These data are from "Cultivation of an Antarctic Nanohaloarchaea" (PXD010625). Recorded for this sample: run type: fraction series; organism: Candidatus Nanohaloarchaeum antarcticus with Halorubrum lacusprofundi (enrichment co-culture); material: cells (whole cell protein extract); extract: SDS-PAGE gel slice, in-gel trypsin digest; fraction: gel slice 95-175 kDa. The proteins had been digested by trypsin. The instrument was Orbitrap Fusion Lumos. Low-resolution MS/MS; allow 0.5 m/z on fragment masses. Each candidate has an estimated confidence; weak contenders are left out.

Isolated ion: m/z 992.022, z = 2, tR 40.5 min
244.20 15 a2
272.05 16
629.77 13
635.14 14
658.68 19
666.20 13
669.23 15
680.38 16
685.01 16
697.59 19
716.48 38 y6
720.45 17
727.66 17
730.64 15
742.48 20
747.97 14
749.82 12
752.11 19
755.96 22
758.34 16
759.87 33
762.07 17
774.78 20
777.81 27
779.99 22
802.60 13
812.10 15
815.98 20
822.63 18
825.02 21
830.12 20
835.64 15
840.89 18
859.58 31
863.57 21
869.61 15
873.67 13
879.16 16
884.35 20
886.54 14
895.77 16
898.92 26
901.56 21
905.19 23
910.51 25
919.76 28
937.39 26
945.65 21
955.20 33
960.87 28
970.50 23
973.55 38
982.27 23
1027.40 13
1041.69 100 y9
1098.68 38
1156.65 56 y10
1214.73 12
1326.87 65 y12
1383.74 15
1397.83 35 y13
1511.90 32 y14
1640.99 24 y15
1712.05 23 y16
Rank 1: (cam)-TLAENAGLDPIDSLVELR
Confidence: 0.50
Other possibilities: TLAE(cam)NAGLDPIDSLVELR, 0.05
The peaks do not settle the modification site.